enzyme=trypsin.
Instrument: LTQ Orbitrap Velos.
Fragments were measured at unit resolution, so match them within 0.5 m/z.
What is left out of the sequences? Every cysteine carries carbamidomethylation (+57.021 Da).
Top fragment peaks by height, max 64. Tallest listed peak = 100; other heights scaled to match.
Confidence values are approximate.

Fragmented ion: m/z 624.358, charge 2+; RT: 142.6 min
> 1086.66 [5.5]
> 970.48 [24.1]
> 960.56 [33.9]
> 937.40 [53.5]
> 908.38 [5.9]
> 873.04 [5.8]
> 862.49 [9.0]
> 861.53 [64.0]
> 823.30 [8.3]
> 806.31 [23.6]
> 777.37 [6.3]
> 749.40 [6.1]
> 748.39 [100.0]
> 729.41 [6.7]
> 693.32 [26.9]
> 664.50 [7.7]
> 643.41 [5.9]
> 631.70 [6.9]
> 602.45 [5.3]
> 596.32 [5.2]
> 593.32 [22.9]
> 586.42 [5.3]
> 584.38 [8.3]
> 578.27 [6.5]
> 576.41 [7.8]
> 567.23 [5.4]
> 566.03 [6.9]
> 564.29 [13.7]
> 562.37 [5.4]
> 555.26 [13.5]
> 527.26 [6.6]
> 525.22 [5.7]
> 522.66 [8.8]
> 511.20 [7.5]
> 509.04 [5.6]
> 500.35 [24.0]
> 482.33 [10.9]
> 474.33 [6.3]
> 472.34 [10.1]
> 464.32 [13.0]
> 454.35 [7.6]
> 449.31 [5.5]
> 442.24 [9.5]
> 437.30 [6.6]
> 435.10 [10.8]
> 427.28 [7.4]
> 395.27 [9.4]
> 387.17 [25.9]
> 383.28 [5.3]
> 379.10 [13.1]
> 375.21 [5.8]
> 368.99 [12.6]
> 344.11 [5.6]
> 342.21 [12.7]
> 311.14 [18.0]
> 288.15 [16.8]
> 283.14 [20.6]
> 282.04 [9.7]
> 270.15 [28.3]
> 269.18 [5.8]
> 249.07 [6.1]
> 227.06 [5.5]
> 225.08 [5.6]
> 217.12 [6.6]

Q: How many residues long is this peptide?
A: 11 residues long.

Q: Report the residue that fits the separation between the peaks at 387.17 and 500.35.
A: The gap amounts to 113.18; the matching residue is leucine or isoleucine (L/I) at residue mass 113.08.

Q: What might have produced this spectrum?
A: STVVLEPFLSR - near certain, 99%

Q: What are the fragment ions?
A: {"270.15": "b3-H2O+", "288.15": "b3+", "375.21": "y3+", "387.17": "b4+", "482.33": "b5-H2O+", "500.35": "b5+", "748.39": "y6+", "749.40": "y6+ iso1", "861.53": "y7+", "862.49": "y7+ iso1", "960.56": "y8+"}